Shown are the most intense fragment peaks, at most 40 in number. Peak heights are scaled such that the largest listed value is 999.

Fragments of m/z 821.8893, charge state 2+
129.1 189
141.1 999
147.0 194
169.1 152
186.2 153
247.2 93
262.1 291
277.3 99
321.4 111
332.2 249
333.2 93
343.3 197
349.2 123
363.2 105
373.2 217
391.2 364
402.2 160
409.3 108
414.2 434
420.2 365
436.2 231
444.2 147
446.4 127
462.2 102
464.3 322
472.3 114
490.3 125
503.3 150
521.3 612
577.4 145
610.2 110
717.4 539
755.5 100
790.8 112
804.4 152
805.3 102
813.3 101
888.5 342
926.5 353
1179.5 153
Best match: K[+57.0215]YDYQGNPVTGTDK (leaning, 80%) or [+57.0215]-KYDYQGNPVTGTDK (doubtful, 10%)
Positional isomers that this scan does not fully resolve.
Measured neutral mass: 1641.764 Da
What each peak is (first sequence): 147.0: y1; 262.1: y2; 363.2: y3; 420.2: y4; 521.3: y5; 717.4: y7; 888.5: y9; 1179.5: y11; 349.2: b2; 464.3: b3; 755.5: b5; 926.5: b7; 129.1: y1-H2O; 402.2: y4-H2O; 503.3: y5-H2O; 332.2: b2-NH3; 446.4: b3-H2O; 610.2: b4-NH3; 321.4: a2; 436.2: a3

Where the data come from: Conditions of this sample: organism: Salmonella enterica serovar Typhimurium; material: cells; medium: M9CA medium with glucose. The proteins underwent trypsin digestion. The mass spectrometer was Orbitrap Fusion Lumos. The fragment scans are low resolution (about ±0.5 m/z).